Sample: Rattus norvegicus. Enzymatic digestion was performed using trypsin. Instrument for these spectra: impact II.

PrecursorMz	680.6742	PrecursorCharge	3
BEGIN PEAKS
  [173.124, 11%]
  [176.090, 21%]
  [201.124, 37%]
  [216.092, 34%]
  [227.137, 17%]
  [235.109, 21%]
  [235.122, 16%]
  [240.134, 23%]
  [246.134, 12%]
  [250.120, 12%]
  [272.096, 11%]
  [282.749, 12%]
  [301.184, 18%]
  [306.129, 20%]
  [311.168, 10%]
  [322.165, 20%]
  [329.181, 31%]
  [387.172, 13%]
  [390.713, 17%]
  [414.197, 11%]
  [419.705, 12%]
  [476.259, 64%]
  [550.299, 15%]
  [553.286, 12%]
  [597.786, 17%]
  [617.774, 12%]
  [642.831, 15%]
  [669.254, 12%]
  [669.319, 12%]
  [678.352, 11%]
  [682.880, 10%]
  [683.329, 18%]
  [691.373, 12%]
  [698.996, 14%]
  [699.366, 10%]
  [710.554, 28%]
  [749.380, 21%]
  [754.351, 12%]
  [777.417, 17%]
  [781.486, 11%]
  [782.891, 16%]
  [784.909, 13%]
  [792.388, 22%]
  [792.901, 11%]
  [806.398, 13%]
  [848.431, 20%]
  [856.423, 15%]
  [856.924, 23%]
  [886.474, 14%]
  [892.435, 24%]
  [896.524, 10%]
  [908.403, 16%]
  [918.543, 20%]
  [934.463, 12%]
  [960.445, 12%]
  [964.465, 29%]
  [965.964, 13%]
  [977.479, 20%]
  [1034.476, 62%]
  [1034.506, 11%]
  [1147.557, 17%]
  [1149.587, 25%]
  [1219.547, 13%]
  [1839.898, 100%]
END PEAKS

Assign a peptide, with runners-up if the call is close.
LSGAQADLHIGEGDSIPFGR
Match confidence: high, 99%
Lower-ranked matches: n/a

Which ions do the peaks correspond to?
| m/z | ion |
|---|---|
| 476.259 | y4+ |
| 848.431 | y8+ |
| 977.479 | y9+ +E |
| 1034.476 | y10+ +G |
| 1147.557 | y11+ +I |
| 642.831 | y12++ +H |
| 699.366 | y13++ +L |
| 792.388 | y15++ +AD |
| 856.423 | y16++ +Q |
| 1839.898 | y18+ +GA |
| 201.124 | b2+ +LS |
| 329.181 | b4+ +GA |
| 782.891 | b16++ |
| 960.445 | y9-NH3+ |
| 240.134 | b3-H2O+ |
| 311.168 | b4-H2O+ |
| 856.924 | y16++ isotope |

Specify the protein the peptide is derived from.
Persulfide dioxygenase ETHE1, mitochondrial (Ethe1, A6J903), residues 105 to 124.

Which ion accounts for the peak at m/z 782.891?
At m/z 782.891 the ion is b16++, which denotes the first 16 residues (LSGAQADLHIGEGDSI), charge 2+.

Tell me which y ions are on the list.
y4, y8, y9, y10, y11, y12, y13, y15, y16 and y18.